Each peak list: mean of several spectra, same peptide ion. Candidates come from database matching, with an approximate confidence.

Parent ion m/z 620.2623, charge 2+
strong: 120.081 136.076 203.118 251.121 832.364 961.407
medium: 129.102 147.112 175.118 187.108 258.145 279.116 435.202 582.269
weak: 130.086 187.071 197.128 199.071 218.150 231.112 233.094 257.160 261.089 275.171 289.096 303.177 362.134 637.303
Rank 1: FMESYFC(cam)QK (prob. 99%)
Calculated monoisotopic mass: 1238.5100 Da; Explained intensity: 72%; Backbone bonds with an ion: 6 of 8; Residues whose order the peaks leave open: F1-M2, S4-Y5
Matched peaks: a2 at 251.121, imm F at 120.081, y7 at 961.407, y6 at 832.364, imm Y at 136.076, y3 at 435.202, b2 at 279.116, y4 at 582.269, y1-H2O at 129.102, y1 at 147.112, y2-NH3 at 258.145, y2 at 275.171, y2-H2O at 257.160, int(ME) at 261.089, y1-NH3 at 130.086, int(C(cam)Q) at 289.096, int(ME-CO) at 233.094

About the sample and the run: The sample material stems from Homo sapiens. Tandem mass spectra were obtained by HCD.